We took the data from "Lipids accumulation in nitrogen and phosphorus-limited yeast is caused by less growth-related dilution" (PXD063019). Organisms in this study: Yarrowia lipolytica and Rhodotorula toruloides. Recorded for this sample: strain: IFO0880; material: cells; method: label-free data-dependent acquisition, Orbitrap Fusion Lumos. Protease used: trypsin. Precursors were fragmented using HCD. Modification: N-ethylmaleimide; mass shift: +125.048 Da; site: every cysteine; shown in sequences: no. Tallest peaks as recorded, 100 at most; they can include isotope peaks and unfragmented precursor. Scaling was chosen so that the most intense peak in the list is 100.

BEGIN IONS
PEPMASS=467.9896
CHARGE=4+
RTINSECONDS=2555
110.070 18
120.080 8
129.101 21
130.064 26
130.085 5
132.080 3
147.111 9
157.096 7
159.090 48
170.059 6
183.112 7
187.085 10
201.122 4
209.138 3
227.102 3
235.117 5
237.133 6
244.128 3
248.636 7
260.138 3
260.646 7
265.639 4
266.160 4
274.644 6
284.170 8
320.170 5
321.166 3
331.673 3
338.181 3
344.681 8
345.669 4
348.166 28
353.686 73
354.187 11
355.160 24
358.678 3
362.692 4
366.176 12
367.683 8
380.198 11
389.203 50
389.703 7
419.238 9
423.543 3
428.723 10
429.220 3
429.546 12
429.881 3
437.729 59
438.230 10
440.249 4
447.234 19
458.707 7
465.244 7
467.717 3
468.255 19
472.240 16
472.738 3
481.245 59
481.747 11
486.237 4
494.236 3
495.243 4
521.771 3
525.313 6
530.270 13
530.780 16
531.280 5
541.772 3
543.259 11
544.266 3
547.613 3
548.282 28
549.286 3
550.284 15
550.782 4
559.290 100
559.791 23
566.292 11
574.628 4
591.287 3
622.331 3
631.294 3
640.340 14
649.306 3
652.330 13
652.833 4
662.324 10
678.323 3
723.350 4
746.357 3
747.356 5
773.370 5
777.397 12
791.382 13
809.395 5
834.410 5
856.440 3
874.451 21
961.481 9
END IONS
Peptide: EVHVTWGVSPHDLQHK 0.99
Molecular formula: C84H125N25O24
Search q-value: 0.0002
Stretches of unproven order: E1-V2, L13-Q14
Fragment annotation:
y1 147.111
y2 284.170
y4 525.313
y5 640.340
y6 777.397
y6 2+ 389.203
y7 874.451
y7 2+ 437.729
y8 961.481
y8 2+ 481.245
y8 3+ 321.166
y9 2+ 530.780
y10 2+ 559.290
y11 2+ 652.330
y14 3+ 547.613
b3 366.176
b4 465.244
b5 566.292
b7 809.395
y1-H2O 129.101
y1-NH3 130.085
y2-H2O 266.160
y5-H2O 622.331
y6-H2O 2+ 380.198
y7-H2O 856.440
y7-H2O 2+ 428.723
y8-H2O 2+ 472.240
y9-H2O 2+ 521.771
y10-H2O 2+ 550.284
b3-H2O 348.166
b4-H2O 447.234
b5-H2O 548.282
b5-H2O 2+ 274.644
b6-H2O 2+ 367.683
b7-H2O 791.382
a2 201.122
a3 338.181
internal GV 157.096
internal VH-CO 209.138
internal PH 235.117
internal VH 237.133
internal GVS 244.128
internal HDLQ 494.236
internal PHDLQ 591.287
Imm-H 110.070
Imm-W 159.090
y6 2+ M+1 389.703
y7 2+ M+1 438.230
y8-H2O 2+ M+1 472.738
y8 2+ M+1 481.747
y9 2+ M+1 531.280
b5-H2O M+1 549.286
y10-H2O 2+ M+1 550.782
y10 2+ M+1 559.791
y11 2+ M+1 652.833